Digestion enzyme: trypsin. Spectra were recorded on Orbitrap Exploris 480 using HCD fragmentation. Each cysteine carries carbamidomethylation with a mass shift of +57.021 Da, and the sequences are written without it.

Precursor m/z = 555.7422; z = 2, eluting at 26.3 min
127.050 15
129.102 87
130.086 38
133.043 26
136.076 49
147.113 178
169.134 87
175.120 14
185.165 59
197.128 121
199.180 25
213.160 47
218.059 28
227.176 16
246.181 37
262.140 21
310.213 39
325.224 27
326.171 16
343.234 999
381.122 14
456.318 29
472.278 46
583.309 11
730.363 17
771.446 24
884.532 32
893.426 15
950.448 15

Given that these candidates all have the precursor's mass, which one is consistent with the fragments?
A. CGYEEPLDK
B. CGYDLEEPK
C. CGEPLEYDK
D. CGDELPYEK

Choice A (CGYEEPLDK). In terms of matched b and y ions, the counts are 8 for A, 6 for B, 5 for C and 4 for D.

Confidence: 99%
Labelled peaks:
- y1, 147.113
- y2, 262.140
- y4, 472.278
- y6, 730.363
- y7, 893.426
- y8, 950.448
- b2, 218.059
- b3, 381.122
- y1-H2O, 129.102
- y1-NH3, 130.086
- y5-H2O, 583.309
- a1, 133.043
- int PLD, 326.171
- imm. Y, 136.076